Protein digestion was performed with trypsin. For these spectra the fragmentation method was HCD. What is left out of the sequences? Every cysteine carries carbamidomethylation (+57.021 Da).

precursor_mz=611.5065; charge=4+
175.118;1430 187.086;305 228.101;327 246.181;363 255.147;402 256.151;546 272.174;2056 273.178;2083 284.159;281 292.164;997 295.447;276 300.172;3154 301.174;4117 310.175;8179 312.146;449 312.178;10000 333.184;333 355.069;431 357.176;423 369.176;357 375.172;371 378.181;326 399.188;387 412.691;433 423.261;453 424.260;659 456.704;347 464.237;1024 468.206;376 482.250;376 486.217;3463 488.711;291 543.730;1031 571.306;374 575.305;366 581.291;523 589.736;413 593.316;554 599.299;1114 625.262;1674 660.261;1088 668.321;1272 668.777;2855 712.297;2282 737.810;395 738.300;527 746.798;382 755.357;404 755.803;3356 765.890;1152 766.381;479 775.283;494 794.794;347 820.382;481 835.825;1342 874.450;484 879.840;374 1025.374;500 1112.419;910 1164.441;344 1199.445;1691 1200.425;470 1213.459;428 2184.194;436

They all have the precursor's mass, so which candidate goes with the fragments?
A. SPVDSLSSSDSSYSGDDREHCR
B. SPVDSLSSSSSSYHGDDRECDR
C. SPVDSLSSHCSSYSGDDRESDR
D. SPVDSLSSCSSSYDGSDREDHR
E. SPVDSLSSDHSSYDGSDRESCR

SPVDSLSSCSSSYDGSDREDHR, candidate D.

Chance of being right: 0.99
Ions assigned: y1 at 175.118, b3 at 284.159, y2 at 312.178, b4 at 399.188, b5-H2O at 468.206, b5 at 486.217, y9++ at 543.730, a6 at 571.306, b6-H2O at 581.291, b6 at 599.299, y10++ at 625.262, y11-NH3++ at 660.261, b7-H2O at 668.321, y11++ at 668.777, y12++ at 712.297, y13-H2O++ at 746.798, b8-H2O at 755.357, y13++ at 755.803, y14++ at 835.825